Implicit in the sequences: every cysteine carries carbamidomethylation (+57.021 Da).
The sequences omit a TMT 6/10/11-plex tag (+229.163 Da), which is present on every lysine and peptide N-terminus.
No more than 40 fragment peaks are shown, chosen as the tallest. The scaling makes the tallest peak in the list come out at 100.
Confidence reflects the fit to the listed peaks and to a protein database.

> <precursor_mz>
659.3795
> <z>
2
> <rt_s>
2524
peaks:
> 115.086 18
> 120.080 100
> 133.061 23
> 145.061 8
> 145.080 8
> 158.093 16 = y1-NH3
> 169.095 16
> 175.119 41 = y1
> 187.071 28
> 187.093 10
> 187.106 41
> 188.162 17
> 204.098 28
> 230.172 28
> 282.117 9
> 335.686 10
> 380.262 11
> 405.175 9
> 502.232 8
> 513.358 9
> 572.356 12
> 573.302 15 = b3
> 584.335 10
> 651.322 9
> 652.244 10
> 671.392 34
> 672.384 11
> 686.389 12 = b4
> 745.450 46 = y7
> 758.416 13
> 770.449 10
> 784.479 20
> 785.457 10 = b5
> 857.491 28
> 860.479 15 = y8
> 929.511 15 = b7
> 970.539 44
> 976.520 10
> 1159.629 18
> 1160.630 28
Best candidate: IDDIVSGITR (0.99)
Modifications: only the fixed ones; Elemental formula: C54[13C]4H101N14[15N]O19; Mass error: -4.4 ppm; Explained intensity: 21%; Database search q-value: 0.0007; Source protein: CCT-gamma (HaLaN_02255, A0A699YKG8); Stretches of unproven order: I1-D2, S6-G7, I8-T9

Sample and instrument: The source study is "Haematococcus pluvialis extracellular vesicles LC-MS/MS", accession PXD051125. The sample: organism: Haematococcus pluvialis; material: extracellular vesicles from culture medium; treatment: high light (350 µmol/m2/s) and sodium acetate (45 mM) stress; extract: exosome protein extraction kit, tryptic peptides; method: TMT labelling, HPLC fractionation, LC-MS/MS. Digestion enzyme: trypsin.